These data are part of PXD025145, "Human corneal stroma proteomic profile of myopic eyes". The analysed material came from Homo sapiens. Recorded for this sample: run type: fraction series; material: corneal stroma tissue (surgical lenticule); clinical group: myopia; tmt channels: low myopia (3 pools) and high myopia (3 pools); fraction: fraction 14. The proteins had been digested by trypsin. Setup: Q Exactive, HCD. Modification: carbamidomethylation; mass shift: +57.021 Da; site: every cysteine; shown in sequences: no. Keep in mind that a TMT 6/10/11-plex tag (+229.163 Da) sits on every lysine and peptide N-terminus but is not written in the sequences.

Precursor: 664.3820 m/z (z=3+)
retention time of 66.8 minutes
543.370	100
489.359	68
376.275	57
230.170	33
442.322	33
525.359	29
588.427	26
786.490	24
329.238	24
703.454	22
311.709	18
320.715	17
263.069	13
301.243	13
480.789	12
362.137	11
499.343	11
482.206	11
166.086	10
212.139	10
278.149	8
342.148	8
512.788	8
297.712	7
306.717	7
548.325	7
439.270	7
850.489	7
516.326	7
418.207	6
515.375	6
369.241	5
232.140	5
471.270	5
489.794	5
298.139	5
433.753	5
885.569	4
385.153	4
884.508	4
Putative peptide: VLTPPM[+15.9949]GTVM[+15.9949]DVLK
How sure: confident
Modifications: oxidation on M6 and oxidation on M10 | Chemical formula: C83[13C]8H157N17[15N]2O25S2 | Calculated monoisotopic mass: 1990.1249 Da | Bonds covered: 9 of 13 | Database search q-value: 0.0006 | Order not fixed by the main ion series: P4-M6, G7-V9
Annotated peaks: 376.275 -> y1, 489.359 -> y2, 588.427 -> y3, 703.454 -> y4, 850.489 -> y5, 329.238 -> b1, 442.322 -> b2, 543.370 -> b3, 884.508 -> b6, 786.490 -> y5-64, 525.359 -> b3-18, 301.243 -> a1, 515.375 -> a3, 263.069 -> int(M[+15.9949]D), 342.148 -> int(PPM[+15.9949]), 362.137 -> int(VM[+15.9949]D), 230.170 -> whole tag